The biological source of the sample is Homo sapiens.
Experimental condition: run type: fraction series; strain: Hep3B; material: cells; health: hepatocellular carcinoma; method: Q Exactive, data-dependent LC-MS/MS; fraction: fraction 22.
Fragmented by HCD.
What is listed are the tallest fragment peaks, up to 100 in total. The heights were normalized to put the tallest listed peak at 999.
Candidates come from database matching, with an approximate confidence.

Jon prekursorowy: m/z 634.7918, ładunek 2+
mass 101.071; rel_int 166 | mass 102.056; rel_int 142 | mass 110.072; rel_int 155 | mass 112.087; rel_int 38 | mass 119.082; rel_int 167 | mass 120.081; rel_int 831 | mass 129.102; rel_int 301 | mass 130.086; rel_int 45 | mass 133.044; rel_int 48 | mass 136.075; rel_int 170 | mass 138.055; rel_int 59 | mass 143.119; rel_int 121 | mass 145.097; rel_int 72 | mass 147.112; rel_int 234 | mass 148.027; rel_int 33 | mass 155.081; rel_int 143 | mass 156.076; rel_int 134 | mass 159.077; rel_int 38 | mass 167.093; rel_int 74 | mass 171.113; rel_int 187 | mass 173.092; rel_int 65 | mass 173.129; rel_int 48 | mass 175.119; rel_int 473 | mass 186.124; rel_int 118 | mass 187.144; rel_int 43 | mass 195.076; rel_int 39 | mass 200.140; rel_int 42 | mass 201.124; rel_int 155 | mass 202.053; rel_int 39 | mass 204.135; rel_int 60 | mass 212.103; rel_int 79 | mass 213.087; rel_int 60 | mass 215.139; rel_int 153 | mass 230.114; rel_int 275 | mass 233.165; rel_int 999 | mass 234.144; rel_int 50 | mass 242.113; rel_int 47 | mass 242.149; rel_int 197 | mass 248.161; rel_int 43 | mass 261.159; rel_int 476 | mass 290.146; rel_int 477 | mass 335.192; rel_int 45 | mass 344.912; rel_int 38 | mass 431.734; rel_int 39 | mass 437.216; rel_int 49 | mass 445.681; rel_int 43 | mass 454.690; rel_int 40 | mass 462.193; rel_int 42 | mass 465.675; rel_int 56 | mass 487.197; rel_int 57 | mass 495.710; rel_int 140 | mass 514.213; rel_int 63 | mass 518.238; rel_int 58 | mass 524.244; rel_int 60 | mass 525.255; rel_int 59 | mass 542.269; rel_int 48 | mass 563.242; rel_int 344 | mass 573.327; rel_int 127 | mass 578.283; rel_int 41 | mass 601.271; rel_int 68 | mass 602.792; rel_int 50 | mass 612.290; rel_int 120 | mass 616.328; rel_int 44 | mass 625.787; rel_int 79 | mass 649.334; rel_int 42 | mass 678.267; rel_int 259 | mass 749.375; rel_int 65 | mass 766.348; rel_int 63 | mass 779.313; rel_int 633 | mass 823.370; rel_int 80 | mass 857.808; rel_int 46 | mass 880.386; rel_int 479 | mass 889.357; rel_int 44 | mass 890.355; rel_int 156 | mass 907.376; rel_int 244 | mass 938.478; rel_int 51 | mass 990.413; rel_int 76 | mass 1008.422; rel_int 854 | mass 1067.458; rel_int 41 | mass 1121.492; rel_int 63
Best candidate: FLTQTDTGDDR - very high
Modifications: none
Molecular formula: C52H81N15O22
Monoisotopic mass: 1267.5681 Da
Protein: DNA-dependent protein kinase catalytic subunit (PRKDC, P78527)
Residues: 396-406
Species: Homo sapiens
Observed mass: 1267.569 Da
Fragment assignments: 233.17 -> a2, 1008.42 -> y9, 120.08 -> imm F, 779.31 -> y7, 290.15 -> y2, 261.16 -> b2, 175.12 -> y1, 563.24 -> y5, 230.11 -> int. TQ, 678.27 -> y6, 907.38 -> y8, 101.07 -> imm Q, 890.36 -> y8-NH3, 215.14 -> int. LT, 495.71 -> y9-H2O 2+, 212.10 -> int. TQ-H2O, 625.79 -> parent-H2O 2+, 990.41 -> y9-H2O, 889.36 -> y8-H2O, 445.68 -> y8-NH3 2+, 187.14 -> int. LT-CO, 462.19 -> y4, 159.08 -> int. TG, 112.09 -> imm R-NH3